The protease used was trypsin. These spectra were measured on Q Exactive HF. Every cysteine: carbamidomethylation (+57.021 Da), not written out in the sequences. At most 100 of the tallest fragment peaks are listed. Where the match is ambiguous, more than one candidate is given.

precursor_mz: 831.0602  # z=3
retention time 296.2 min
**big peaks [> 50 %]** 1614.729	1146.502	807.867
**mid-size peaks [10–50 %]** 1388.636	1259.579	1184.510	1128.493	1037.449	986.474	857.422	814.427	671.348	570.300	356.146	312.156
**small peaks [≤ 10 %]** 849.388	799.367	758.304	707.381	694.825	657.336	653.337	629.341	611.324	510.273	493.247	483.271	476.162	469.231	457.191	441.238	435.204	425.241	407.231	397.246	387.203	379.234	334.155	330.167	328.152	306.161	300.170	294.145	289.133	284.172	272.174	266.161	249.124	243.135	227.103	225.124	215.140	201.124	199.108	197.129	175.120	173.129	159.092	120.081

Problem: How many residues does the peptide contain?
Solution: 20 residues in total.

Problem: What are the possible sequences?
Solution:
1. EISLWFTPEEICEWTSAQHK (prob. 0.99)

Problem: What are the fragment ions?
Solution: 1614.729 is y13; 1146.502 is y9; 807.867 is y13++; 1259.579 is y10; 857.422 is y7; 986.474 is y8; 1388.636 is y11; 671.348 is y6; 570.300 is y5; 1128.493 is y9-H2O; 356.146 is int. PEE; 312.156 is b3-H2O; 215.140 is a2; 799.367 is y13-NH3++; 849.388 is y14-H2O++; 469.231 is int. PEEI; 611.324 is b5-H2O; 758.304 is int. PEEICE; 159.092 is imm(W); 483.271 is y4; 694.825 is y11++; 457.191 is int. TPEE; 330.167 is b3; 306.161 is int. WF-CO; 425.241 is b4-H2O; 387.203 is int. SLW; 629.341 is b5; 284.172 is y2; 227.103 is int. PE; 653.337 is y6-H2O; 243.135 is b2; 334.155 is int. WF; 435.204 is int. WFT; 225.124 is b2-H2O; 120.081 is imm(F); 328.152 is int. TPE; 300.170 is int. LW; 476.162 is int. CEW; 266.161 is y2-H2O; 199.108 is int. TP; 201.124 is int. IS; 173.129 is int. IS-CO; 249.124 is int. FT

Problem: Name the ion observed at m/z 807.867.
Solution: What appears at m/z 807.867 is y13++, namely the last 13 residues (PEEICEWTSAQHK), charge 2+.